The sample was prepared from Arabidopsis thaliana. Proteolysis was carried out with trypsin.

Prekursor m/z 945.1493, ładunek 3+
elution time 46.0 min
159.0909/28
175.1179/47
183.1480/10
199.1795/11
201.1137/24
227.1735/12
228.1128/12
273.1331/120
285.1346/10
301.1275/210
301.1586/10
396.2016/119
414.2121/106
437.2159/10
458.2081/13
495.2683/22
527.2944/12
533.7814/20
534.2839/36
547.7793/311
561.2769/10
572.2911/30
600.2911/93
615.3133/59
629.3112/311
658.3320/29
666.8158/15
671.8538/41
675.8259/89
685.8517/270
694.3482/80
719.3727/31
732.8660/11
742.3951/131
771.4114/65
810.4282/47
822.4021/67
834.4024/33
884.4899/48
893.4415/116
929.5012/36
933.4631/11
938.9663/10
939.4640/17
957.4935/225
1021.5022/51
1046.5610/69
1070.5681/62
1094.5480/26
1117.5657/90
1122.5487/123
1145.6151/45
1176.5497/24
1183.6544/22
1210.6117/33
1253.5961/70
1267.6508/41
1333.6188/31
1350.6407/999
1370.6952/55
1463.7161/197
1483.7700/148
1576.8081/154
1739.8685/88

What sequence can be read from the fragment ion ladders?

The precursor, m/z 945.1493 with charge state 3+, has neutral mass 2832.426 Da.

y-ion ladder, read starting at the C-terminus, from H2O plus a proton (19.018):
y1 175.1179: +156.1001 = R
y3 437.2159: +262.0980 = possibly D + F, or M + M
y(n) 694.3482: +257.1323 = possibly A + W, or E + K, or R + T
y(n) 822.4021: +128.0539 = Q
y(n) 893.4415: +71.0394 = A
y(n) 1021.5022: +128.0607 = Q
y(n) 1122.5487: +101.0465 = T
y(n) 1253.5961: +131.0474 = M
y(n) 1350.6407: +97.0446 = P
y(n) 1463.7161: +113.0754 = L/I
y(n) 1576.8081: +113.0920 = L/I
y(n) 1739.8685: +163.0604 = Y
Last y ion to whole peptide (MH+): 1093.56 = unidentified residues

We read the b series from the N-terminus, starting from a proton (1.007):
b2 301.1275: +300.1202 = possibly H + Y, or N + W
b3 414.2121: +113.0846 = L/I
b4 600.2911: +186.0790 = W
b6 810.4282: +210.1371 = possibly L/I + P
b7 957.4935: +147.0653 = F
b8 1094.5480: +137.0545 = H
b10 1370.6952: +276.1472 = possibly L/I + Y
b11 1483.7700: +113.0748 = L/I

Combined: [gap 300.1202]LW[gap 210.1371]FHYLLPMTQAQ[gap 257.1323][gap 262.0980]R. These steps give only the mass of each gap. Leu and Ile weigh the same, so both are written L.

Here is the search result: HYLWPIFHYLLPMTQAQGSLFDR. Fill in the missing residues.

HY weighs 300.122, for the gap of 300.1202.
PI weighs 210.137, for the gap of 210.1371.
GSL weighs 257.138, for the gap of 257.1323.
FD weighs 262.095, for the gap of 262.0980.
Its calculated mass is 2832.421 Da, and the precursor gives 2832.426.

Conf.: high
Annotated peaks: 1350.6407 -> y12, 629.3112 -> b9²⁺, 547.7793 -> b8²⁺, 685.8517 -> b10²⁺, 957.4935 -> b7, 301.1275 -> b2, 1463.7161 -> y13, 1576.8081 -> y14, 1483.7700 -> b11, 742.3951 -> b11²⁺, 1122.5487 -> y10, 273.1331 -> a2, 396.2016 -> b3-H2O, 893.4415 -> y8, 414.2121 -> b3, 600.2911 -> b4, 1117.5657 -> y19²⁺, 675.8259 -> y12²⁺, 1739.8685 -> y15, 694.3482 -> y6, 1253.5961 -> y11, 822.4021 -> y7, 771.4114 -> int(PIFHYL), 1370.6952 -> b10, 1021.5022 -> y9, 175.1179 -> y1, 810.4282 -> b6, 929.5012 -> a7, 1210.6117 -> y20²⁺, 1333.6188 -> y12-NH3, 572.2911 -> a4, 658.3320 -> int(PIFHY), 159.0909 -> Imm-W, 1094.5480 -> b8, 495.2683 -> int(PIFH), 939.4640 -> p-NH3³⁺, 666.8158 -> y12-H2O²⁺, 458.2081 -> int(PMTQ), 527.2944 -> int(HYLL), 227.1735 -> int(LL), 199.1795 -> int(LL-CO), 437.2159 -> y3, 285.1346 -> int(FH), 561.2769 -> int(IFHY), 938.9663 -> y16²⁺